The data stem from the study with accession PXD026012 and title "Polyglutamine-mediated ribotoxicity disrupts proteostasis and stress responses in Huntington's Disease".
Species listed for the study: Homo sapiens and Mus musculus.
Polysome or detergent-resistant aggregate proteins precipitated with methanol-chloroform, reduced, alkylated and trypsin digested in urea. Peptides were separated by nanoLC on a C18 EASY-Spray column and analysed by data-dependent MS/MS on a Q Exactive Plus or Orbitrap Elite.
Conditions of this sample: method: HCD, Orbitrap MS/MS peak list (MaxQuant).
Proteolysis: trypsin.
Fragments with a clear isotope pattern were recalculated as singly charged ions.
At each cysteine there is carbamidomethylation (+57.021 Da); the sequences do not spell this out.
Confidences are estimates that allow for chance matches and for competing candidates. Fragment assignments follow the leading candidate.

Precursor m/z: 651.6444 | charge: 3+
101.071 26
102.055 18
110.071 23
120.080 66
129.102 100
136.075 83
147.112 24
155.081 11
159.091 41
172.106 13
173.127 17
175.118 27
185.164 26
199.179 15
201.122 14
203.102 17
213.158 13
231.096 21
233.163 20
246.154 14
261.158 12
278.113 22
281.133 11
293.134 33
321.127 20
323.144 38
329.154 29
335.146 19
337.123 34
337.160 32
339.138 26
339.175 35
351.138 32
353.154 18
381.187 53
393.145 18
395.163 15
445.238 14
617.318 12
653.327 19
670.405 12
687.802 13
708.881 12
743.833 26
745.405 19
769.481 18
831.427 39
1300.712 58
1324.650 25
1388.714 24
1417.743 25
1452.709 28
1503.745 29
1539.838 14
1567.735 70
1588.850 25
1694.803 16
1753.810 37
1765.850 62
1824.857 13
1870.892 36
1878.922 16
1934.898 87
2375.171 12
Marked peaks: 175.118 [y1 +R], 246.154 [y2 +A], 617.318 [y5 +ELE], 1324.650 [y11], 1452.709 [y12 +Q], 1567.735 [y13 +D], 1753.810 [y14 +W], 1824.857 [y15 +A], 1388.714 [y12-CH4SO], 1503.745 [y13-CH4SO], 101.071 [a1], 172.106 [a2], 102.055 [immonium E], 159.091 [immonium W]
Potential peptides:
#1 QAWDQMM(+15.99)STLKELEAR (confidence 65%)
#2 QAWDQM(+15.99)MSTLKELEAR (confidence 30%)
Precursor neutral mass: 1951.911 Da